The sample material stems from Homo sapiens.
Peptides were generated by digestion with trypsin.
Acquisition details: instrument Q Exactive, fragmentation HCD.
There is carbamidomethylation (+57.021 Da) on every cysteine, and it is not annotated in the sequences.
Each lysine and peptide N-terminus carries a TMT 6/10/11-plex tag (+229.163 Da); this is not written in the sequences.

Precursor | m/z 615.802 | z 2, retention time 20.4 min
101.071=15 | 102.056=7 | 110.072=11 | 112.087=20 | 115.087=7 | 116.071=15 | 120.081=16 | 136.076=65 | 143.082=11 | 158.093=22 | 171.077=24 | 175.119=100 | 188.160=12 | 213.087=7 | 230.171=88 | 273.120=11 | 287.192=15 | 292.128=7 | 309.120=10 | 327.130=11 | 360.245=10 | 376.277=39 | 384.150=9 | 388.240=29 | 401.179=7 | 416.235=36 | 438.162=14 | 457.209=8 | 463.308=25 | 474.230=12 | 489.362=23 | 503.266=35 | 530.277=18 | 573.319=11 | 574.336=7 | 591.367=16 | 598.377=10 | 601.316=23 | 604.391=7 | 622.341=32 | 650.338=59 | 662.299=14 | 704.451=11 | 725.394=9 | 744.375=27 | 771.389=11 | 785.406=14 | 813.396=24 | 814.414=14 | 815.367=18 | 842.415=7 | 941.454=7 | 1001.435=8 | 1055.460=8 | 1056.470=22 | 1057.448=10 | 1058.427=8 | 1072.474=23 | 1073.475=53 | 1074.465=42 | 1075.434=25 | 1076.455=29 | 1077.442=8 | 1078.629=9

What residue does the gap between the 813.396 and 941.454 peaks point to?
With a residue mass of 128.059, glutamine (Q) matches the gap of 128.058.

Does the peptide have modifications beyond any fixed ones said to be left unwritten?
None to report.

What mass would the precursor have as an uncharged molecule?
By the relation M = (m/z − 1.00728) × 2, M is 1229.589 Da.

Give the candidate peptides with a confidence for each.
GESFYQDR (confidence 99%)

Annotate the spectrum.
101.071: imm. Q
102.056: imm. E
112.087: imm. R-NH3
120.081: imm. F
136.076: imm. Y
158.093: y1-NH3
175.119: y1
230.171: tag ion
273.120: y2-NH3
287.192: b1
388.240: a2
401.179: y3-NH3
416.235: b2
503.266: b3
622.341: a4
650.338: b4
785.406: a5
813.396: b5
815.367: y6
941.454: b6
1056.470: b7

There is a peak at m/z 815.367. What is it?
At m/z 815.367: y6, corresponding to the last 6 residues (SFYQDR), charge 1+.